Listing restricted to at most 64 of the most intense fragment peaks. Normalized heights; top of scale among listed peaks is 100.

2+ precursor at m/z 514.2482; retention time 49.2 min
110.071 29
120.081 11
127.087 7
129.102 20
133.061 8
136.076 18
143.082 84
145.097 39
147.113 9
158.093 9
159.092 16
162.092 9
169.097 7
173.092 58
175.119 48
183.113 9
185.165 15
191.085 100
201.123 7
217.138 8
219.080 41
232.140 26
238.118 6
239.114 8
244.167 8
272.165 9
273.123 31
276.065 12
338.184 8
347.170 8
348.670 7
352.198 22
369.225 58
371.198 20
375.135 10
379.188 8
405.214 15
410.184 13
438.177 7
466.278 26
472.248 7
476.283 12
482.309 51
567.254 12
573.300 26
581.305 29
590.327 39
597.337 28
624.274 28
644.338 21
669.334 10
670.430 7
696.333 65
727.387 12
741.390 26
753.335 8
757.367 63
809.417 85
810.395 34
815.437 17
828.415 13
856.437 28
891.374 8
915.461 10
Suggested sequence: SMLDDKYR [secure]
Formula: C43H70N12O15S | Precursor error: +1.4 ppm | Matched intensity: 30% | Protein match: Apolipophorin protein (I, G1UIS8) | Location: 1665-1672 | Protein's organism: Bombyx mori | Termini: one end was not made by the enzyme
Assignments:
110.071 29 ?
120.081 11 ?
127.087 7 ?
129.102 20 ?
133.061 8 ?
136.076 18 imm Y
143.082 84 ?
145.097 39 ?
147.113 9 ?
158.093 9 y1-NH3
159.092 16 ?
162.092 9 ?
169.097 7 ?
173.092 58 ?
175.119 48 y1
183.113 9 ?
185.165 15 ?
191.085 100 a2
201.123 7 ?
217.138 8 ?
219.080 41 b2
232.140 26 ?
238.118 6 ?
239.114 8 ?
244.167 8 ?
272.165 9 ?
273.123 31 ?
276.065 12 ?
338.184 8 y2
347.170 8 ?
348.670 7 y5++
352.198 22 ?
369.225 58 ?
371.198 20 ?
375.135 10 ?
379.188 8 ?
405.214 15 y6++
410.184 13 ?
438.177 7 ?
466.278 26 y3
472.248 7 ?
476.283 12 ?
482.309 51 ?
567.254 12 ?
573.300 26 ?
581.305 29 y4
590.327 39 ?
597.337 28 ?
624.274 28 ?
644.338 21 ?
669.334 10 ?
670.430 7 ?
696.333 65 y5
727.387 12 ?
741.390 26 ?
753.335 8 ?
757.367 63 ?
809.417 85 y6
810.395 34 ?
815.437 17 ?
828.415 13 ?
856.437 28 ?
891.374 8 ?
915.461 10 ?

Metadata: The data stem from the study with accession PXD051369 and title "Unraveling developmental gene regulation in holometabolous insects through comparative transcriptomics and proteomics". Organism of origin: Bombyx mori. Sample conditions: material: whole animal; time: egg, freshly laid (white); stage: egg. Proteins were cut into peptides with trypsin. The fragmentation method was HCD, and the measurements were made on Orbitrap Exploris 480.